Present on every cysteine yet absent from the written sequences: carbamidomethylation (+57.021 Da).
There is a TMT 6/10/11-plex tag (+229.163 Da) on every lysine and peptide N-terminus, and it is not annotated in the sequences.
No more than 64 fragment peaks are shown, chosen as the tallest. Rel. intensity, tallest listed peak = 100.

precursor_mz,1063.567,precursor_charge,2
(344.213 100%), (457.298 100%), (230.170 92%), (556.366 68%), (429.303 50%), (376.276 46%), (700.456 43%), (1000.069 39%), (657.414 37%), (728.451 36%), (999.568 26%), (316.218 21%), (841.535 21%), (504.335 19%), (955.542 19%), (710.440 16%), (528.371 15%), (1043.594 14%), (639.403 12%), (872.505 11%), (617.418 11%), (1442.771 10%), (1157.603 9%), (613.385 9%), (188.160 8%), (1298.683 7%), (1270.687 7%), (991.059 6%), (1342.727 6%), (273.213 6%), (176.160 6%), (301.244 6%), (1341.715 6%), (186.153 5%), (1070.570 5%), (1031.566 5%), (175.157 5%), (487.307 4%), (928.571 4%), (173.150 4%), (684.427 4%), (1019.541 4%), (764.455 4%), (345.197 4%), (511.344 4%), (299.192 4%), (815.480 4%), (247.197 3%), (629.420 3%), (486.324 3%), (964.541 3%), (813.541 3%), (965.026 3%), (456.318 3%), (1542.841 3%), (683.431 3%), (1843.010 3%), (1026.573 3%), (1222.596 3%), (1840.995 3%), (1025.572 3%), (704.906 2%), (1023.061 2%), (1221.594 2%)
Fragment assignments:
- 376.276: y1 +K
- 504.335: y2 +Q
- 617.418: y3 +L
- 764.455: y4 +M[+15.9949]
- 344.213: b1 +N
- 457.298: b2 +L
- 556.366: b3 +V
- 657.414: b4 +T
- 728.451: b5 +A
- 841.535: b6 +L
- 928.571: b7 +S
- 1043.594: b8 +D
- 486.324: y2-H2O
- 487.307: y2-NH3
- 815.480: y5-CH4SO
- 872.505: y6-CH4SO
- 1019.541: y7-CH4SO
- 1221.594: y9-CH4SO
- 639.403: b4-H2O
- 710.440: b5-H2O
- 1026.573: b8-NH3
- 1298.683: b11-CH4SO
- 316.218: a1
- 429.303: a2
- 528.371: a3
- 629.420: a4
- 700.456: a5
- 813.541: a6
- 1031.566: precursor-CH4SO²⁺
- 230.170: cleaved tag
- 1222.596: y9-CH4SO M+1
Top hit: NLVTALSDM[+15.9949]GDM[+15.9949]LQK
Probability correct: 99%
Lower-ranked matches: n/a
Chemical formula: C84[13C]8H158N20[15N]2O30S2
Cleavages seen: 12 of 14
Protein's organism: Mus musculus
Neutral mass: 2125.119 Da
Stretches of unproven order: M9-D11

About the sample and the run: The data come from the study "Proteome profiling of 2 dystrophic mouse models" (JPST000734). Taxon: Mus musculus. The protease here was trypsin. Instrument: Q Exactive (fragmentation by HCD).